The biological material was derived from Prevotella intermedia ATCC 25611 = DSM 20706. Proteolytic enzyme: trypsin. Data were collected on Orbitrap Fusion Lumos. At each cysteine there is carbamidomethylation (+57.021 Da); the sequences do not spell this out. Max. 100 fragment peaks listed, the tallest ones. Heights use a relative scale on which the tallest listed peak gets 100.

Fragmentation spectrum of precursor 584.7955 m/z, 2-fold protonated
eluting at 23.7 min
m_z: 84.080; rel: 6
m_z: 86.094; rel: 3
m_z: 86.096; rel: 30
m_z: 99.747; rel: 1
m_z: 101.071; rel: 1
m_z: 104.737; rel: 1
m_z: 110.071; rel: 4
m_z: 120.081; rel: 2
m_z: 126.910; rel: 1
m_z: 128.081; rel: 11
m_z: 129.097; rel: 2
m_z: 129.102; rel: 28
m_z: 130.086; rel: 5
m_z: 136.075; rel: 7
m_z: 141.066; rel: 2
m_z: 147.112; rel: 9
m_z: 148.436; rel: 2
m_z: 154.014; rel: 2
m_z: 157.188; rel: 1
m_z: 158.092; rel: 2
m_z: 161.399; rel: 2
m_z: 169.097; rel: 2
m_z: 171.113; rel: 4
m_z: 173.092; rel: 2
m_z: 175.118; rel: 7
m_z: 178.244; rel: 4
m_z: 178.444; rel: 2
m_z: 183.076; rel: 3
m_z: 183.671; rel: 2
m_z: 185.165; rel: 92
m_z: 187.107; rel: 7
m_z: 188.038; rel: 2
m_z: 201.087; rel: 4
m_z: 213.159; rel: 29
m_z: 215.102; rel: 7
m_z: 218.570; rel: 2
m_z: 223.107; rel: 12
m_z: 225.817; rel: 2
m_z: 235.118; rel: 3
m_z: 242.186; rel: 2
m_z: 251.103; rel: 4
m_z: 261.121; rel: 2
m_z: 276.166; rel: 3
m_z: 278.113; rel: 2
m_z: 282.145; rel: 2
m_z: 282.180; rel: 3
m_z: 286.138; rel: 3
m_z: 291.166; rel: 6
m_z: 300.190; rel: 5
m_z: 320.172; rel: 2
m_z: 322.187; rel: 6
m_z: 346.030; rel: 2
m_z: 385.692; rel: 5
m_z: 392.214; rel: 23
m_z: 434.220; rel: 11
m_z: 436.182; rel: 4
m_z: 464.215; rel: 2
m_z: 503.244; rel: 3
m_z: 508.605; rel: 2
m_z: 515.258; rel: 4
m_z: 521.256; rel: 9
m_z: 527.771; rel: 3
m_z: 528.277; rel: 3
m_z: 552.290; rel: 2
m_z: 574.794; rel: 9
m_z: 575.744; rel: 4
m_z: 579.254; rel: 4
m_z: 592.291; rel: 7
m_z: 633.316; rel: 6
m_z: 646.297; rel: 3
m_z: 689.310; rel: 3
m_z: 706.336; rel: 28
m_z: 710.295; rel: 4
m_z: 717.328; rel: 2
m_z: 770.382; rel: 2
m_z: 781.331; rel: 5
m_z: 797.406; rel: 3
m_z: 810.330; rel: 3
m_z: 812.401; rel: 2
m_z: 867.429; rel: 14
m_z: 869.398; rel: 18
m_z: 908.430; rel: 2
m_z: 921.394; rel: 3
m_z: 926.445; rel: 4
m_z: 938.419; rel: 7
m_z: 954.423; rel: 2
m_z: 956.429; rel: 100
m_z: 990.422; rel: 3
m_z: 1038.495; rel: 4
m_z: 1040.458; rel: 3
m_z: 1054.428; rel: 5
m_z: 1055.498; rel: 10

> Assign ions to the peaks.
{"y9": 956.429, "a2": 185.165, "imm. L/I": 86.096, "b2": 213.159, "y7": 706.336, "y1-18": 129.102, "y4": 392.214, "y8": 869.398, "int SY-28": 223.107, "y10": 1055.498, "y1": 147.112, "y5": 521.256, "int VS": 187.107, "y6": 592.291, "y9-18": 938.419, "imm. Y": 136.075, "y3": 291.166, "imm. K-17": 84.080, "b3": 300.190, "y1-17": 130.086, "int SYNA": 436.182, "int AE": 201.087, "int SY": 251.103, "int AE-18": 183.076, "y5-18": 503.244, "y7-17": 689.310, "b3-18": 282.180, "int AE-28": 173.092, "int YN": 278.113, "int VS-18": 169.097, "int VSYN": 464.215}

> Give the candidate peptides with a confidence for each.
* LVSYNAETGSK (secure)

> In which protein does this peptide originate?
S9 family peptidase (CLI71_08980, A0A2A6EE75), residues 311 to 321 (other genes whose proteins hold it: 12).

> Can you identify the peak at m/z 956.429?
The annotation at m/z 956.429 is y9, which stands for the last 9 residues (SYNAETGSK), charge 1+.

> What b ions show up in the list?
b2 and b3.